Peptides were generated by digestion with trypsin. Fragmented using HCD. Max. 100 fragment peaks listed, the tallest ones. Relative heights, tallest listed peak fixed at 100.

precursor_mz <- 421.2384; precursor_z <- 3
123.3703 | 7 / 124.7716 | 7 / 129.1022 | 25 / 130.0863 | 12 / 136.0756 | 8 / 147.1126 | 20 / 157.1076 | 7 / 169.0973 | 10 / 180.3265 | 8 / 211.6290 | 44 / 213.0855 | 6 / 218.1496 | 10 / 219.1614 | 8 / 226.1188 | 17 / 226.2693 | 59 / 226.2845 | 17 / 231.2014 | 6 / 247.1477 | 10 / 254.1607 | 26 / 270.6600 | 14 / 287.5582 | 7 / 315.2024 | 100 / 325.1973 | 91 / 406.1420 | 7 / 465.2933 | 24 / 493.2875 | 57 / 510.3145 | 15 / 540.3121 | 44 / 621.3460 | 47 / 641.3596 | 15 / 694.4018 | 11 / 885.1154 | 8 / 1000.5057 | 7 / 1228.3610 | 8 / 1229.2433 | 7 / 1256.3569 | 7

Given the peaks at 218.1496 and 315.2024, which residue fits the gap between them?
The gap equals 97.0528 and corresponds to proline (P), which has a residue mass of 97.0528.

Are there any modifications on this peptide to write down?
No, none to report.

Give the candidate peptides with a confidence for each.
RPAPAQTPQPAK
Certainty: near certain
Other candidates: none close

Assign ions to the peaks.
129.10 [y1-H2O] | 130.09 [y1-NH3] | 147.11 [y1] | 169.10 [int. PA] | 211.63 [b4++] | 218.15 [y2] | 226.12 [int. PQ] | 247.15 [b5++] | 254.16 [b2] | 270.66 [y5++] | 315.20 [y3] | 325.20 [b3] | 465.29 [a5] | 493.29 [b5] | 540.31 [y5] | 621.35 [b6] | 641.36 [y6]

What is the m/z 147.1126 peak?
m/z 147.1126: y1, the last residue (K), charge 1+.

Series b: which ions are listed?
b2, b3, b4, b5 and b6.